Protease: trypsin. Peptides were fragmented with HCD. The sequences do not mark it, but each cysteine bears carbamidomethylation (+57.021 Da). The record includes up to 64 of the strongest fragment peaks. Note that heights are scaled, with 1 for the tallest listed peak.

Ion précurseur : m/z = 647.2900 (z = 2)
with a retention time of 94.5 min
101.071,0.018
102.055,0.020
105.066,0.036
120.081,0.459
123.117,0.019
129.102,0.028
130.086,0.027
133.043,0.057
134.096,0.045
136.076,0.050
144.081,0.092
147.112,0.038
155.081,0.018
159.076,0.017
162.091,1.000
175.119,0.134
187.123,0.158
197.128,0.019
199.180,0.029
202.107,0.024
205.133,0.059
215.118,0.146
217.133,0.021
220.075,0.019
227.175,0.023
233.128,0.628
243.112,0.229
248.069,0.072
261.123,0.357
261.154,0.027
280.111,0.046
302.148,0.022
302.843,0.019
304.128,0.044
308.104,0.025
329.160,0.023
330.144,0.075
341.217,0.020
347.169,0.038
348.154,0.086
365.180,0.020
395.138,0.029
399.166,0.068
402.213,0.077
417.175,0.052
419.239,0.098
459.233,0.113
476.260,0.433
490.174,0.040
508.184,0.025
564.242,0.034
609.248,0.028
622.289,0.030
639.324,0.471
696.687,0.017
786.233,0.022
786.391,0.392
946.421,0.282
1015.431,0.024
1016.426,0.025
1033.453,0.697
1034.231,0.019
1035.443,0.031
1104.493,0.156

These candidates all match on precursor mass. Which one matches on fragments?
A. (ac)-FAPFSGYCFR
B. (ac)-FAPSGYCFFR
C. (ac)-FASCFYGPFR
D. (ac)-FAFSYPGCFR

C

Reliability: good
Matched peaks: 120.081 immonium F, 133.043 immonium C(cam), 136.076 immonium Y, 155.081 internal GP, 159.076 internal AS, 162.091 a(1), 175.119 y(1), 220.075 internal SC-CO, 233.128 a(2), 243.112 b(2)-H2O, 248.069 internal SC, 261.123 b(2), 280.111 internal CF-CO, 302.148 internal GPF, 308.104 internal CF, 330.144 b(3)-H2O, 348.154 b(3), 395.138 internal SCF, 402.213 y(3)-NH3, 419.239 y(3), 459.233 y(4)-NH3, 476.260 y(4), 490.174 b(4)-H2O, 508.184 b(4), 639.324 y(5), 786.391 y(6), 946.421 y(7), 1016.426 y(8)-NH3, 1033.453 y(8), 1104.493 y(9)